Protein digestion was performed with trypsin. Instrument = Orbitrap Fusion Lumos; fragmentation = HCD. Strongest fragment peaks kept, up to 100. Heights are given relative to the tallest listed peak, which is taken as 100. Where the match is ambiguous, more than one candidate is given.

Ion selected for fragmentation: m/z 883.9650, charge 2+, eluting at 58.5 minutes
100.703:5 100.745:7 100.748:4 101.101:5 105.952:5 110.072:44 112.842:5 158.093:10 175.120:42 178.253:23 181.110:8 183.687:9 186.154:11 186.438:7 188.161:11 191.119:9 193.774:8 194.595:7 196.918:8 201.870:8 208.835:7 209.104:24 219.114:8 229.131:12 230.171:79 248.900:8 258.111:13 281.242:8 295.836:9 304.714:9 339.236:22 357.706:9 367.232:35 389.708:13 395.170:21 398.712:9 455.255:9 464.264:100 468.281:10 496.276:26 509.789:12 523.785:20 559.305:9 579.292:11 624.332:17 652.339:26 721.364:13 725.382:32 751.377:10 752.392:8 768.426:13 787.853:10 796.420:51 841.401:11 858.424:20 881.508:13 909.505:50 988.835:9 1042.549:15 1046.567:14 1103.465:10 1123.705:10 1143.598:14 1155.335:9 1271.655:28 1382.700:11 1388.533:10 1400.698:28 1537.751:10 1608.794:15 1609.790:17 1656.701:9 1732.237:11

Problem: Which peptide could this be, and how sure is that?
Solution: [TMT6plex]-HEQTAIHAADAFAR
Certainty: 99%

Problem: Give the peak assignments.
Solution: 110.07 immonium H; 158.09 y1-17; 175.12 y1; 181.11 internal HA-28; 191.12 internal AF-28; 209.10 internal HA; 219.11 internal AF; 229.13 y2-17; 230.17 intact tag; 258.11 internal EQ; 339.24 a1; 367.23 b1; 395.17 internal HAAD; 464.26 y4; 468.28 a2; 496.28 b2; 523.79 b7(2+); 559.31 b8(2+); 579.29 y5; 624.33 b3; 652.34 b10(2+); 721.36 y7; 725.38 b4; 752.39 b12-18(2+); 768.43 a5; 796.42 b5; 841.40 y8-17; 858.42 y8; 881.51 a6; 909.51 b6; 1042.55 y10; 1046.57 b7; 1143.60 y11; 1271.66 y12; 1382.70 y13-18; 1400.70 y13

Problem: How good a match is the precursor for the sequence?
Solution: Computed m/z 883.9604, giving +5.2 ppm error.

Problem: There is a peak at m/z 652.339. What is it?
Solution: The ion b10(2+) gives the peak at m/z 652.339; it corresponds to the first 10 residues (HEQTAIHAAD), charge 2+.